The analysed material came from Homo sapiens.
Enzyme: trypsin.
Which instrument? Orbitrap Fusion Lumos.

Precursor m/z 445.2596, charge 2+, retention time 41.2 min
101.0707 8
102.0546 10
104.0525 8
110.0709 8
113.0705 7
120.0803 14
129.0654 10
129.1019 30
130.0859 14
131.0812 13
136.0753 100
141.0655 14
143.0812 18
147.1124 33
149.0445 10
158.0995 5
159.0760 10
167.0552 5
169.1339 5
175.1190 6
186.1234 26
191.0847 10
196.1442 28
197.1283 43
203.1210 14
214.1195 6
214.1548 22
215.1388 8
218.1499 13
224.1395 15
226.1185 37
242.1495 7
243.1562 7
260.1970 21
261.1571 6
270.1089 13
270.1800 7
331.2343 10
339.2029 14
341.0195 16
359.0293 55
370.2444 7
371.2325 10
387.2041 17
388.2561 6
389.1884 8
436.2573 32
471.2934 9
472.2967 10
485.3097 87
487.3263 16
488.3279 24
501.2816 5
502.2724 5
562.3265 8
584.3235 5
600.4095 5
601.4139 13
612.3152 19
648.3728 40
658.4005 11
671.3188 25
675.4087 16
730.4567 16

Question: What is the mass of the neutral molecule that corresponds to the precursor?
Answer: Evaluating 2 × (m/z − 1.00728) gives 888.505 Da.

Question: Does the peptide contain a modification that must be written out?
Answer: No, none to report.

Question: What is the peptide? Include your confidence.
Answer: QIYPQLK, probability 99%

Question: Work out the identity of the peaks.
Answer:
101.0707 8 a1
102.0546 10 n/a
104.0525 8 n/a
110.0709 8 n/a
113.0705 7 n/a
120.0803 14 n/a
129.0654 10 n/a
129.1019 30 y1-H2O
130.0859 14 y1-NH3
131.0812 13 n/a
136.0753 100 imm(Y)
141.0655 14 n/a
143.0812 18 n/a
147.1124 33 y1
149.0445 10 n/a
158.0995 5 n/a
159.0760 10 n/a
167.0552 5 n/a
169.1339 5 n/a
175.1190 6 n/a
186.1234 26 n/a
191.0847 10 n/a
196.1442 28 n/a
197.1283 43 n/a
203.1210 14 n/a
214.1195 6 n/a
214.1548 22 a2
215.1388 8 n/a
218.1499 13 n/a
224.1395 15 b2-H2O
226.1185 37 internal PQ
242.1495 7 b2
243.1562 7 y4^2
260.1970 21 y2
261.1571 6 n/a
270.1089 13 n/a
270.1800 7 n/a
331.2343 10 n/a
339.2029 14 internal PQL
341.0195 16 n/a
359.0293 55 n/a
370.2444 7 y3-H2O
371.2325 10 y3-NH3
387.2041 17 b3-H2O
388.2561 6 y3
389.1884 8 n/a
436.2573 32 p-H2O^2
471.2934 9 n/a
472.2967 10 n/a
485.3097 87 y4
487.3263 16 n/a
488.3279 24 n/a
501.2816 5 n/a
502.2724 5 b4
562.3265 8 n/a
584.3235 5 n/a
600.4095 5 n/a
601.4139 13 n/a
612.3152 19 b5-H2O
648.3728 40 y5
658.4005 11 n/a
671.3188 25 n/a
675.4087 16 n/a
730.4567 16 n/a

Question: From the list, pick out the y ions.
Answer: y1, y2, y3, y4 and y5.

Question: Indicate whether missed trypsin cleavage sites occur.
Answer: No.

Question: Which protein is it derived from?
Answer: 3-hydroxyisobutyryl-CoA hydrolase, mitochondrial (HIBCH, Q6NVY1), residues 67 to 73.